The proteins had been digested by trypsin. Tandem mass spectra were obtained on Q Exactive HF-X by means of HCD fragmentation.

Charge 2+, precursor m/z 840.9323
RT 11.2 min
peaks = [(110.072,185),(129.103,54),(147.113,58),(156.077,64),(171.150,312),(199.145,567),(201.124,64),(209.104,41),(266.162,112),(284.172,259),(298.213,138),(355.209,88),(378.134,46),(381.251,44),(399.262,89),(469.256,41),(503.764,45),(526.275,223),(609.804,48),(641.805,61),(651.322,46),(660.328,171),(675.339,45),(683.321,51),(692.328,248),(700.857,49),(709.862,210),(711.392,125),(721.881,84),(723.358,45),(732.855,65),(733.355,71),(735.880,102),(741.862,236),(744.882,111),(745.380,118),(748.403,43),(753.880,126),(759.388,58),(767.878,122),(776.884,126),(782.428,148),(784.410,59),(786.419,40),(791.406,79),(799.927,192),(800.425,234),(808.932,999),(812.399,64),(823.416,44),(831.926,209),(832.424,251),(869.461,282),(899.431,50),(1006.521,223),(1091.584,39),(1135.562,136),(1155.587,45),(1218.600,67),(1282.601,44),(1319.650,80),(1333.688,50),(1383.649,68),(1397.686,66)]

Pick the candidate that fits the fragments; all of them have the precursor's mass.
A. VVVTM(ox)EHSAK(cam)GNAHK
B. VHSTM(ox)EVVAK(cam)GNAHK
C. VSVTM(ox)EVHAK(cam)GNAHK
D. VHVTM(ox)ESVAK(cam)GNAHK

A, sequence VVVTM(ox)EHSAK(cam)GNAHK. Totals of matched b and y ions: 25 for A, 12 for B, 12 for C and 12 for D.

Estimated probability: 90%
What each peak is:
mz,ion
110.072,immonium H
129.103,y1-18
147.113,y1
171.150,a2
199.145,b2
201.124,internal-VT
209.104,internal-AH
266.162,y2-18
284.172,y2
298.213,b3
355.209,y3
378.134,internal-TM(ox)E
381.251,b4-18
399.262,b4
469.256,y4
503.764,y9^2
526.275,y5
609.804,y11-64^2
641.805,y11^2
660.328,y12-64^2
675.339,b6
683.321,y12-18^2
692.328,y12^2
709.862,y13-64^2
711.392,y6
732.855,y13-18^2
733.355,y13-17^2
741.862,y13^2
748.403,b7-64
767.878,b14^2
782.428,y7
784.410,a7
808.932,precursor-64^2
812.399,b7
831.926,precursor-18^2
832.424,precursor-17^2
869.461,y8
899.431,b8
1006.521,y9
1091.584,b10-64
1135.562,y10
1155.587,b10
1218.600,y11-64
1282.601,y11
1319.650,y12-64
1333.688,b13-64
1383.649,y12
1397.686,b13